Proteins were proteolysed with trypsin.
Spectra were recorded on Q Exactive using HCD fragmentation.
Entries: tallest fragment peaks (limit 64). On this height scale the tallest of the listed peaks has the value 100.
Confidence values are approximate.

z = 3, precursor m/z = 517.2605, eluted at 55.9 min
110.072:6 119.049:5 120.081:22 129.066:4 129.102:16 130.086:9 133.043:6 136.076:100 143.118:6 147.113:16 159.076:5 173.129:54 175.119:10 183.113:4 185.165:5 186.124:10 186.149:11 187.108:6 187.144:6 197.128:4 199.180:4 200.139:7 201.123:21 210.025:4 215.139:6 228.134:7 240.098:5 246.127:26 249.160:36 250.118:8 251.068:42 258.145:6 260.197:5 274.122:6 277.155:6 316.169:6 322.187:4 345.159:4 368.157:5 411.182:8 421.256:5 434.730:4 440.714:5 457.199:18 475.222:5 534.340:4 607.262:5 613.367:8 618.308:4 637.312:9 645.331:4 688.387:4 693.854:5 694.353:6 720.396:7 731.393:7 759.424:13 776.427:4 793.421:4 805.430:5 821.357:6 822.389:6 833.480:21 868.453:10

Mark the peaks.
147.113 y1 +K
260.197 y2 +L
618.308 y5 +EDN
731.393 y6 +L
868.453 y7 +H
434.730 y7²⁺
637.312 y10²⁺ +NYQ
693.854 y11²⁺ +L
277.155 b2 +YL
129.102 y1-H2O
130.086 y1-NH3
249.160 a2
110.072 H immonium
136.076 Y immonium
694.353 y11²⁺ isotope

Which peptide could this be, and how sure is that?
- YLNYQHLEDNLK: 99%

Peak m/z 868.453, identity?
m/z 868.453 represents y7, namely the last 7 residues (HLEDNLK), charge 1+.